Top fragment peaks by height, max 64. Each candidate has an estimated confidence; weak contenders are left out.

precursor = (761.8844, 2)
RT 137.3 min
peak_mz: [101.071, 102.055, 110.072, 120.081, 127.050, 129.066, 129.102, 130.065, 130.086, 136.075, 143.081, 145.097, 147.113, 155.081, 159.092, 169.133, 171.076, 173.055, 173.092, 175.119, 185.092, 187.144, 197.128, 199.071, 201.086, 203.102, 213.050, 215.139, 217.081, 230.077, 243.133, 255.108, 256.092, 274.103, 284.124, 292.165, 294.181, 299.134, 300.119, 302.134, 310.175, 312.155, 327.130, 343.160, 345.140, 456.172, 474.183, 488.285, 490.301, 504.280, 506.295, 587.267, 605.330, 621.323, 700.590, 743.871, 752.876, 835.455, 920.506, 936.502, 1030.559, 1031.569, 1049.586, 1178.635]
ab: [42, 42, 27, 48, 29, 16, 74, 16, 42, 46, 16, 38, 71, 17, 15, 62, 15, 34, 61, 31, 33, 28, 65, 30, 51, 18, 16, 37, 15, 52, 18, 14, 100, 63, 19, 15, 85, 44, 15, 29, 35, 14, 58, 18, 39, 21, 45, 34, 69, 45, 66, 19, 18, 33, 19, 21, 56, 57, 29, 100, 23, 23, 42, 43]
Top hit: GDTAELTTIDP[Oxidation]VFK
Estimated confidence: moderate
Fragment matches:
y(8)	936.502
b(3)-H2O	256.092
y(2)	294.181
y(1)-H2O	129.102
y(1)	147.113
y(4)	506.295
internal LT-H2O	197.128
b(3)	274.103
internal TA	173.092
b(4)-H2O	327.130
y(7)	835.455
precursor-H2O^2+	752.876
internal AE	201.086
immonium F	120.081
b(5)	474.183
y(10)	1178.635
y(1)-NH3	130.086
immonium E	102.055
y(9)	1049.586
b(4)	345.140
internal TA-CO	145.097
internal LT	215.139
b(2)	173.055
y(4)-H2O	488.285
internal TT-H2O	185.092
y(5)	621.323
internal DT-H2O	199.071
internal TAE	302.134
internal LT-CO	187.144
y(9)-H2O	1031.569
b(5)-H2O	456.172
b(6)	587.267
internal TAE-H2O	284.124
internal TT	203.102
internal EL	243.133
internal TA-H2O	155.081
internal DT	217.081

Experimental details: The analysed material came from Brugia malayi. Conditions of this sample: material: whole worms; time: adult male; treatment: PNGase F deglycosylation in 18O water; extract: total tryptic peptides (no enrichment). Protease used: trypsin. Spectra were acquired on Q Exactive.